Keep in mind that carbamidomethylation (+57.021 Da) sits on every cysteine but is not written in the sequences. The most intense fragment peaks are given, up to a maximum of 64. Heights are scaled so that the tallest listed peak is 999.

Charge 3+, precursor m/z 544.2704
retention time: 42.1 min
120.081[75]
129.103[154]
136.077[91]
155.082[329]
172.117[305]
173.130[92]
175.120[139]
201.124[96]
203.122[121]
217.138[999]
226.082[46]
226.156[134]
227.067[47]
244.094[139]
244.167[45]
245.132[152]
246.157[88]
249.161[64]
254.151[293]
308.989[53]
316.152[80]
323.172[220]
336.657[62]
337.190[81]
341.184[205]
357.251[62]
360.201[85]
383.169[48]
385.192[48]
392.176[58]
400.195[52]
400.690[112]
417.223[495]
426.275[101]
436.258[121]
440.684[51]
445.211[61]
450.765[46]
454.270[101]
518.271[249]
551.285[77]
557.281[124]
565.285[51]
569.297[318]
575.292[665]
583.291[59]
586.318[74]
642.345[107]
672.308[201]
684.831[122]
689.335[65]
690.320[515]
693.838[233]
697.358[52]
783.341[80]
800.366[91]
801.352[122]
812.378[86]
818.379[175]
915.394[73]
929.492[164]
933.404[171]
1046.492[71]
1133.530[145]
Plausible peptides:
1. MIPGVSLDQN[+0.9840]GTGNAR | 0.95
PTMs: deamidation on N10
Formula: C66H111N21O25S
Calculated monoisotopic mass: 1629.7781 Da
Backbone bonds with an ion: 12 of 15
Organism: Homo sapiens
Observed mass: 1629.789 Da
Peak labels: {"int(PG)": 155.082, "int(SL-CO)": 173.130, "y1": 175.120, "int(SL)": 201.124, "a2": 217.138, "int(DQ)": 244.094, "b2": 245.132, "y2": 246.157, "int(PGV)": 254.151, "int(SLD)": 316.152, "y7-H2O²⁺": 336.657, "int(PGVS)": 341.184, "y3": 360.201, "y4-NH3": 400.195, "y8-H2O²⁺": 400.690, "y4": 417.223, "int(PGVSL)": 454.270, "y5": 518.271, "y6-H2O": 557.281, "int(PGVSLD)": 569.297, "y6": 575.292, "y7-H2O": 672.308, "y14-H2O²⁺": 684.831, "y7": 690.320, "y14²⁺": 693.838, "y8-H2O": 800.366, "y8-NH3": 801.352, "y8": 818.379, "y9-H2O": 915.394, "y9": 933.404, "y10": 1046.492, "y11": 1133.530}

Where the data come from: This one is from Homo sapiens. Fragmented using HCD.